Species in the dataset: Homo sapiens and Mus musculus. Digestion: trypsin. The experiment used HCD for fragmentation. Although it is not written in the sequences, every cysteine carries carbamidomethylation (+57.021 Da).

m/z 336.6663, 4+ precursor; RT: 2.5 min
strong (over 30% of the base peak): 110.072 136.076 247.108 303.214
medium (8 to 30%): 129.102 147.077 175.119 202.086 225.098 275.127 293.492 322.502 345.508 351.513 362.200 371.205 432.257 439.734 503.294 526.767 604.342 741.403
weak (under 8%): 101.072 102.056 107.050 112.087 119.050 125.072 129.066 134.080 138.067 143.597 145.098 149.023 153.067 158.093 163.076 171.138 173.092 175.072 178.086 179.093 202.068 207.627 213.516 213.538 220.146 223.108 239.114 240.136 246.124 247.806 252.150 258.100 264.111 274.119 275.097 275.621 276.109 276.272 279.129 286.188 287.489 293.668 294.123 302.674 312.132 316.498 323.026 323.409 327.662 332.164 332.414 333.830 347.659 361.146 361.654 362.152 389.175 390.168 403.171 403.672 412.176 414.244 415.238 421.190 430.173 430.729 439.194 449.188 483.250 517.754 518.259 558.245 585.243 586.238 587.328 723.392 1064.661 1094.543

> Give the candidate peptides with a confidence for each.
{"QYSSHHTAEKR": 0.99}

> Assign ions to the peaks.
ion	m/z
immonium Y	136.08
immonium H	110.07
y2	303.21
y1	175.12
y6(2+)	371.21
y5	604.34
y6-H2O(2+)	362.20
y6	741.40
y3	432.26
y4	503.29
y7(2+)	439.73
int SH	225.10
y9(3+)	351.51
int HH	275.13
y7(3+)	293.49
y9(2+)	526.77
y8(3+)	322.50
int SS-CO	147.08
immonium E	102.06
int SSH	312.13
y7-H2O(2+)	430.73
y6(3+)	247.81
precursor-H2O(4+)	332.16
y6-H2O	723.39
y8(2+)	483.25
b2-H2O	274.12
a1	101.07
y5(2+)	302.67
b7-H2O(2+)	412.18
int SSHH	449.19
y2-NH3(2+)	143.60
y3-H2O	414.24
immonium R-NH3	112.09
b6-H2O(2+)	361.65
y4(2+)	252.15
y2-NH3	286.19
int HTAE	439.19
b5-H2O	585.24
int SSH-H2O	294.12
int TA-CO	145.10
int HT	239.11
precursor-NH3(4+)	332.41
int SS	175.07
int TA	173.09
y3-H2O(2+)	207.63
y5-H2O(2+)	293.67
y1-NH3	158.09

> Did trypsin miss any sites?
The chain stayed uncut after K10, which makes 1.

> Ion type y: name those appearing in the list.
y1, y2, y3, y4, y5, y6, y7, y8 and y9.

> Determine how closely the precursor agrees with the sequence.
Theoretical m/z 336.6667; mass error -1.3 ppm.